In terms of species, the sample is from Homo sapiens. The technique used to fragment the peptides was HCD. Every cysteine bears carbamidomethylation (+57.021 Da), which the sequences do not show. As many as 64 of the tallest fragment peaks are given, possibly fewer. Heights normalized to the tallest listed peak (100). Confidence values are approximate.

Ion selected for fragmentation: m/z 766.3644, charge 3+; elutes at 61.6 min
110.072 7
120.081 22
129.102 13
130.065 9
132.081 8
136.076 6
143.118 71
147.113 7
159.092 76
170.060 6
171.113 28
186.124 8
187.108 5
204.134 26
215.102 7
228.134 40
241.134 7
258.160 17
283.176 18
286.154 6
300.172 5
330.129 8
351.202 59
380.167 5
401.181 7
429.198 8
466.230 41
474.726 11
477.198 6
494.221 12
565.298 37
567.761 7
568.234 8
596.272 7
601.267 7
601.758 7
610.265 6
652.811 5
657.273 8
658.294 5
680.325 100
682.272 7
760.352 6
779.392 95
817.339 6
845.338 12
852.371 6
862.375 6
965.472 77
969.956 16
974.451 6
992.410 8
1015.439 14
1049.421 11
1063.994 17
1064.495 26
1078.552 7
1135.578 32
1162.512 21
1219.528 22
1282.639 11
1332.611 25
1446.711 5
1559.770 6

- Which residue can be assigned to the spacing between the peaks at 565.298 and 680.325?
  Subtraction gives 115.027, which matches the residue mass of aspartate (D) (115.027).

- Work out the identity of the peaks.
  110.072 (H immonium), 120.081 (F immonium), 129.102 (y_1-H2O), 136.076 (Y immonium), 143.118 (a_2), 147.113 (y_1), 159.092 (W immonium), 171.113 (b_2), 186.124 (y_2-H2O), 187.108 (y_2-NH3), 204.134 (y_2), 215.102 (int VD), 228.134 (b_3), 258.160 (int WV-CO), 286.154 (int WV), 300.172 (int LW), 330.129 (int DVD), 351.202 (y_3), 380.167 (int QHN), 401.181 (int WVD), 429.198 (int VDVD), 466.230 (y_4), 474.726 (y_8-NH3^2+), 477.198 (int DVDF), 565.298 (y_5), 601.758 (b_12-NH3^2+), 610.265 (b_12^2+), 658.294 (b_13-NH3^2+), 680.325 (y_6), 779.392 (y_7), 852.371 (b_9), 965.472 (y_8), 969.956 (y_17^2+), 1015.439 (b_10), 1063.994 (y_19^2+), 1064.495 (y_19^2+ 13C), 1078.552 (y_9), 1135.578 (y_10), 1162.512 (b_11), 1219.528 (b_12), 1282.639 (y_11), 1332.611 (b_13)

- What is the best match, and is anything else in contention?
  GLGMGGQHNYFGLWVDVDFGK, probability 0.99

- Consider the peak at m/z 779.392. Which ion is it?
  m/z 779.392 is due to y_7, that is, the last 7 residues (VDVDFGK), charge 1+.

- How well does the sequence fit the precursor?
  Theoretical m/z 766.3651; mass error -0.9 ppm.